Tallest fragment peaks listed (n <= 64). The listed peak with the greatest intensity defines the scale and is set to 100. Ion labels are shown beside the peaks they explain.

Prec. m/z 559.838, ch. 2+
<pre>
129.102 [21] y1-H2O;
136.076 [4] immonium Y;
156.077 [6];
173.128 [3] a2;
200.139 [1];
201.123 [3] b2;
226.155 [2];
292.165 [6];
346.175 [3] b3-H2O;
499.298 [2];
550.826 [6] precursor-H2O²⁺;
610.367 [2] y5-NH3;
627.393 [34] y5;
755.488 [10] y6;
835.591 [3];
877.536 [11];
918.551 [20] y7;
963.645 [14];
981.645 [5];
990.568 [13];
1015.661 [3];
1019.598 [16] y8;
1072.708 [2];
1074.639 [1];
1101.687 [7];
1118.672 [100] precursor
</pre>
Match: VTYKPLRNK
How sure: 0.99
Other contenders: none close
Modifications: none; Bond coverage: 4 of 8; Protein match: Cytosolic iron-sulfur assembly component 3 (CIAO3, Q9H6Q4); Protein's organism: Homo sapiens; Precursor neutral mass: 1117.661 Da; Order not shown by the fragments: P5-K9

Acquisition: The sample was taken from Homo sapiens. Sample conditions: strain: Jurkat; material: cells; health: T-cell acute lymphoblastic leukemia; treatment: lysis with Triton X-100; dose: 0.113% (w/v); detergent concentration: high relative to critical micelle concentration; extract: HLA class I immunoprecipitation (W6/32); fraction: pooled even fractions. Digestion protocol: none (no protease). Recorded on Orbitrap Fusion Lumos.